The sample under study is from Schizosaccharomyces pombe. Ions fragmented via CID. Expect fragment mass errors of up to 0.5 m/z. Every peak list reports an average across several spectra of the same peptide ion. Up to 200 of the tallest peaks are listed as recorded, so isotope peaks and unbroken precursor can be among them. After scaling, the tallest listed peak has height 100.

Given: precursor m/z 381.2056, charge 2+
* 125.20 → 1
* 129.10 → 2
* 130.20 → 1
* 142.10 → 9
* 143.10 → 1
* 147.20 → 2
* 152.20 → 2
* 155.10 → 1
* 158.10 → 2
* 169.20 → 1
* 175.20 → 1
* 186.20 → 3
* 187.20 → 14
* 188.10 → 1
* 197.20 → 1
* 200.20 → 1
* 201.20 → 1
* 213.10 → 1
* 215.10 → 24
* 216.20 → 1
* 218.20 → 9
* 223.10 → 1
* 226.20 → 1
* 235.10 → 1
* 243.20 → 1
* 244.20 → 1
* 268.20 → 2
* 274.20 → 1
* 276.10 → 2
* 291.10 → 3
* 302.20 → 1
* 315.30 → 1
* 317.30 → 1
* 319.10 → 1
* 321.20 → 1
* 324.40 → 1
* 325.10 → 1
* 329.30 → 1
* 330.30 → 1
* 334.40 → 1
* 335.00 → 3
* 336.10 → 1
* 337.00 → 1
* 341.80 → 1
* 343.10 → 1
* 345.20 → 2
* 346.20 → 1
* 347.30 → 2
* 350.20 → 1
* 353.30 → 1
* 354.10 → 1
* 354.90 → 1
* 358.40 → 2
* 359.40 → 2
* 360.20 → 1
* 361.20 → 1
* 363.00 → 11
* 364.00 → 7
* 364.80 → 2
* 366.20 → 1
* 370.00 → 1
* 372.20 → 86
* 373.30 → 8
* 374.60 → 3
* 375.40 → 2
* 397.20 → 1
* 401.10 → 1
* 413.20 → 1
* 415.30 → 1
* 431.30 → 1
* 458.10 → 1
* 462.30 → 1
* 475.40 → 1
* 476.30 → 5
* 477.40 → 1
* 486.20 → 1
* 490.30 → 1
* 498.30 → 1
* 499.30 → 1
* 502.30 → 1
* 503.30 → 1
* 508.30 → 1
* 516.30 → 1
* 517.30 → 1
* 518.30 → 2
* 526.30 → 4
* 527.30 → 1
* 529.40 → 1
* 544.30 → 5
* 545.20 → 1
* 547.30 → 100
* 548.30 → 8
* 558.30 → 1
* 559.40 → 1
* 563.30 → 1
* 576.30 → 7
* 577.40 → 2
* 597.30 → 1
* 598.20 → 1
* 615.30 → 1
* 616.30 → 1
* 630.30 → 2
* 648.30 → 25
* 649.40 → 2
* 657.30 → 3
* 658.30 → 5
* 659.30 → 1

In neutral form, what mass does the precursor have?
First m/z − 1.00728, then × 2: 760.397 Da.

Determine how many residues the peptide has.
Its length is 7 residues.

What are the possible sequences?
1. ITAEEAK: very strong

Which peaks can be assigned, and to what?
a_2 at 187.20 | b_2 at 215.10 | y_2 at 218.20 | b_3-H2O at 268.20 | precursor-H2O(2+) at 372.20 | y_4 at 476.30 | y_4 13C at 477.40 | b_5-H2O at 526.30 | b_5-H2O 13C at 527.30 | b_5 at 544.30 | b_5 13C at 545.20 | y_5 at 547.30 | y_5 13C at 548.30 | y_6 at 648.30 | y_6 13C at 649.40